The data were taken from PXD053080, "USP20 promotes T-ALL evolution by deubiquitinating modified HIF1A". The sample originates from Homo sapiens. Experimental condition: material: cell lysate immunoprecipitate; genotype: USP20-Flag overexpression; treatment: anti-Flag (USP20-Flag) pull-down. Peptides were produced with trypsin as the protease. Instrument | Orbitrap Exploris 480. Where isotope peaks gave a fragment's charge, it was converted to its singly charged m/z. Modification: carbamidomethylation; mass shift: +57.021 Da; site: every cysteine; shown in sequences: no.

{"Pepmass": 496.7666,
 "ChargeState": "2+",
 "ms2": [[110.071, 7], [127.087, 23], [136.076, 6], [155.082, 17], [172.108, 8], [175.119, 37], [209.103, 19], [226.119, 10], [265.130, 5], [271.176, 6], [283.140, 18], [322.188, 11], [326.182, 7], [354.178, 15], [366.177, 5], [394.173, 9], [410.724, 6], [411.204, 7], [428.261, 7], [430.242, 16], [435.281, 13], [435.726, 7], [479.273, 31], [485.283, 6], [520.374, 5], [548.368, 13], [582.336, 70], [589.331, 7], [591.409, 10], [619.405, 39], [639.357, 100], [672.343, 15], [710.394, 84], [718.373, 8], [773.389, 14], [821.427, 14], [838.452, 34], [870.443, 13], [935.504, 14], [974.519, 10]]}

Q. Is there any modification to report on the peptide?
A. No, none to report.

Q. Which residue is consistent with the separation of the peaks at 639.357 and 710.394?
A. Gap of 71.037 observed, consistent with residue mass 71.037 for alanine (A).

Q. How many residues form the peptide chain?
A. Peptide length = 11 residues.

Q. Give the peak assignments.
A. a2 = 127.087; b2 = 155.082; y1 = 175.119; internal-PQ = 226.119; b3-18 = 265.130; b3 = 283.140; a4 = 326.182; b4 = 354.178; b5-17 = 394.173; y4 = 428.261; y5 = 485.283; y6 = 582.336; y7 = 639.357; y8 = 710.394; y9-17 = 821.427; y9 = 838.452; y10 = 935.504

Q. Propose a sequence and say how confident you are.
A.
1. GPQAGPGPGVR (confident, 99%)

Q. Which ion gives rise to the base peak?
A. Peak m/z 639.357 -> y7: the last 7 residues (GPGPGVR), charge 1+.

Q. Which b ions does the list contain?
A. b2, b3 and b4.

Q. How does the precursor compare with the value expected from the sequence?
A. -1.3 ppm, based on a calculated m/z of 496.7672.

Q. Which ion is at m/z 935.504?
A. Peak m/z 935.504 -> y10: the last 10 residues (PQAGPGPGVR), charge 1+.